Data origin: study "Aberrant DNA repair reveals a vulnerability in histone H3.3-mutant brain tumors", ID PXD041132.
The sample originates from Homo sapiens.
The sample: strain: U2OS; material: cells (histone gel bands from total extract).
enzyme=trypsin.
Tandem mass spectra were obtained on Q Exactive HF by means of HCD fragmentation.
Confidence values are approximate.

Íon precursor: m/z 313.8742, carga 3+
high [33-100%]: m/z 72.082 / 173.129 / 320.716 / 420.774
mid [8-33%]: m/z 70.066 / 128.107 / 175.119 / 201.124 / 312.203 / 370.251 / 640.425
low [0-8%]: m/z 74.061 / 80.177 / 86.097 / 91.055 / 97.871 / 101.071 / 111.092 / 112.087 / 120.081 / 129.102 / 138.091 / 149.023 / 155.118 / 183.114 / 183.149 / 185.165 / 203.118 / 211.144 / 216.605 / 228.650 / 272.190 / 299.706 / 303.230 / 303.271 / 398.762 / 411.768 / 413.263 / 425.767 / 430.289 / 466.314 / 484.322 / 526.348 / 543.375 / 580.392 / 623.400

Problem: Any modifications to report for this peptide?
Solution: Nope.

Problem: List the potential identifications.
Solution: VTVPLVRR
Estimated confidence: 99%

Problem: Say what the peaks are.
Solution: immonium P (70.066), immonium V (72.082), immonium T (74.061), immonium L/I (86.097), immonium R-NH3 (112.087), a2 (173.129), y1 (175.119), b2-H2O (183.114), int PL-CO (183.149), b2 (201.124), int PL (211.144), y4²⁺ (272.190), y5-NH3²⁺ (312.203), y5²⁺ (320.716), y6²⁺ (370.251), y7-H2O²⁺ (411.768), y3-NH3 (413.263), y7²⁺ (420.774), y3 (430.289), int PLVR (466.314), y4-NH3 (526.348), y4 (543.375), y5-NH3 (623.400), y5 (640.425)

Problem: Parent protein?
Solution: RNA-binding protein Raly (RALY, Q9UKM9), residues 150 to 157.

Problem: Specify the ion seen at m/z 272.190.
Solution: mz=272.190; ion=y4²⁺; description=the last 4 residues (LVRR), charge 2+

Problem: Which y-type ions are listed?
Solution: y1, y3, y4, y5, y6 and y7.